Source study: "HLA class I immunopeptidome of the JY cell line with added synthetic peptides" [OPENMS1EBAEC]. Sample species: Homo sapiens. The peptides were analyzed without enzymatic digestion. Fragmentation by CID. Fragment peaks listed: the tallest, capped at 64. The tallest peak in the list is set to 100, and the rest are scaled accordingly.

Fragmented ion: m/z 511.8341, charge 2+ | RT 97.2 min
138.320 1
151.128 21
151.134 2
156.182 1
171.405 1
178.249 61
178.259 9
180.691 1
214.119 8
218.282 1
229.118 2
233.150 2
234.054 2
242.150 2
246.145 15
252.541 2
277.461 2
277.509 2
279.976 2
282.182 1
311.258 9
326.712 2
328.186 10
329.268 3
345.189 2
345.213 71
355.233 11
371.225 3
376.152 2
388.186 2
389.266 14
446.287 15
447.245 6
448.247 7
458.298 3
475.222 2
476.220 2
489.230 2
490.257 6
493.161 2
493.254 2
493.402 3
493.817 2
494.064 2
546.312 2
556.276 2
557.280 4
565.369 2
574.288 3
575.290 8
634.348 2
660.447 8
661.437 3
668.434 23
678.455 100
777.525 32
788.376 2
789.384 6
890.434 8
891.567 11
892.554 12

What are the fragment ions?
y2 +NL at 246.145, y3 +V at 345.213, y4 +I at 458.298, y6 +PL at 668.434, b2 +QL at 242.150, b3 +L at 355.233, b5 +PL at 565.369, b6 +I at 678.455, b7 +V at 777.525, b8 +N at 891.567, y2-NH3 at 229.118, y3-NH3 at 328.186, b6-H2O at 660.447, int(VN) at 214.119

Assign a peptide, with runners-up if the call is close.
- QLLPLIVNL	99%

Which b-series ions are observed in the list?
b2, b3, b5, b6, b7 and b8.